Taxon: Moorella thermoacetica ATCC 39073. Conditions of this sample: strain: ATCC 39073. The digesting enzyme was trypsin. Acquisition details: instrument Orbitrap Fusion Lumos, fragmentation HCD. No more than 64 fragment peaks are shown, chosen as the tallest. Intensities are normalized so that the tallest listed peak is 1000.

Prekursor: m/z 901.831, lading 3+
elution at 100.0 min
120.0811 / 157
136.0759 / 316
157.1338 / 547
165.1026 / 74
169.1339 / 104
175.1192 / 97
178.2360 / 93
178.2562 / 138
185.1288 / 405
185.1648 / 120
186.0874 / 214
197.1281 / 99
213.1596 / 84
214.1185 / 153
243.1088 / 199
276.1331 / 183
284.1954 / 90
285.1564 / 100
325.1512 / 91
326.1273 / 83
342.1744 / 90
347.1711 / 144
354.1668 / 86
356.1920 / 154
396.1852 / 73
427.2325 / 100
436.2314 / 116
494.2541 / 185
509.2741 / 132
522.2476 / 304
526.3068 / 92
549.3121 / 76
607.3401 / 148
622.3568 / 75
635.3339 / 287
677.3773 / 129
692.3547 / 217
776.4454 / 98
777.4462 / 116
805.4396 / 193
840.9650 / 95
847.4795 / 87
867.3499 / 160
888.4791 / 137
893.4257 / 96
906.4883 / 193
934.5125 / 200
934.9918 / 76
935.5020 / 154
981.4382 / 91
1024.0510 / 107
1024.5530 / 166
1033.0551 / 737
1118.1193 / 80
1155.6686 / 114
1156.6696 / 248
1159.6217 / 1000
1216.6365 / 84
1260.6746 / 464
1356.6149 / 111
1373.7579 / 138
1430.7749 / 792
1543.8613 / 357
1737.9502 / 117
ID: AIVNAGIPVMGHLGLTPQSAVQLGGFR
Assignment confidence: high
Formula: C121H199N35O33S
Calculated mass: 2702.4690 Da
Matched intensity: 70%
Backbone bonds with an ion: 20 of 26
Neutral mass: 2702.471 Da
Stretches of unproven order: A1-I2, N4-A5, P8-V9, P17-Q18, G24-F26
Explained peaks: imm(F) at 120.0811; a2 at 157.1338; int PV-CO at 169.1339; y1 at 175.1192; b2 at 185.1288; int IV-CO at 185.1648; int NA at 186.0874; int PV at 197.1281; int IV at 213.1596; int VN at 214.1185; int NAG at 243.1088; b3 at 284.1954; int VNA at 285.1564; int MGH at 326.1273; int NAGI at 356.1920; y4 at 436.2314; b6-NH3 at 509.2741; int PVMGH at 522.2476; b6 at 526.3068; y5 at 549.3121; b7-NH3 at 622.3568; int PVMGHL at 635.3339; y6 at 677.3773; y7 at 776.4454; y16^2+ at 840.9650; y8 at 847.4795; y9 at 934.5125; y18^2+ at 934.9918; y20-H2O^2+ at 1024.0510; y20-NH3^2+ at 1024.5530; y20^2+ at 1033.0551; y22^2+ at 1118.1193; y11 at 1159.6217; y12 at 1260.6746; y13 at 1373.7579; y14 at 1430.7749; y15 at 1543.8613; y17 at 1737.9502